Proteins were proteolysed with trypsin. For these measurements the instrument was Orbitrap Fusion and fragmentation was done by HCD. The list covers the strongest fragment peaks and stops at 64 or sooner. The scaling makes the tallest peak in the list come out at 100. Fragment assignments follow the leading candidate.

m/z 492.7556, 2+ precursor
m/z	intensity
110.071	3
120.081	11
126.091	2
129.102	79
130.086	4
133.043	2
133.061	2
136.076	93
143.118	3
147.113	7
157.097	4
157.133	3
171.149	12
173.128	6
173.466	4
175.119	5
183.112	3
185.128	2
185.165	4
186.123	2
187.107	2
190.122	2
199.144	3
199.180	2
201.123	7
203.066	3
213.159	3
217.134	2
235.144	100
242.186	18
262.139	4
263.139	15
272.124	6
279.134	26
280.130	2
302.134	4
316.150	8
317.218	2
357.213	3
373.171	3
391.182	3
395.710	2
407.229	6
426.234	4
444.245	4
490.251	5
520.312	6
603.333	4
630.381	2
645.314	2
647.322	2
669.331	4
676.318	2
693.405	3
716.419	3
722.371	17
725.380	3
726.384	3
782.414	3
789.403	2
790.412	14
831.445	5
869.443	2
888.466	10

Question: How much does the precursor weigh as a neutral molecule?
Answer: 983.497 Da, obtained as 2 × (m/z − 1.00728).

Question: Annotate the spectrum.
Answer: 279.134 [y2 +PY], 407.229 [y3 +K], 520.312 [y4 +L], 722.371 [y6 +SD], 263.139 [b2 +YV], 235.144 [a2], 187.107 [VS internal], 203.066 [SD internal], 242.186 [LK internal], 302.134 [VSD internal], 316.150 [SDL internal], 357.213 [DLK internal], 444.245 [SDLK internal], 136.076 [imm Y]

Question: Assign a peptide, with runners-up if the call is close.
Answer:
1. YVSDLKPY - strong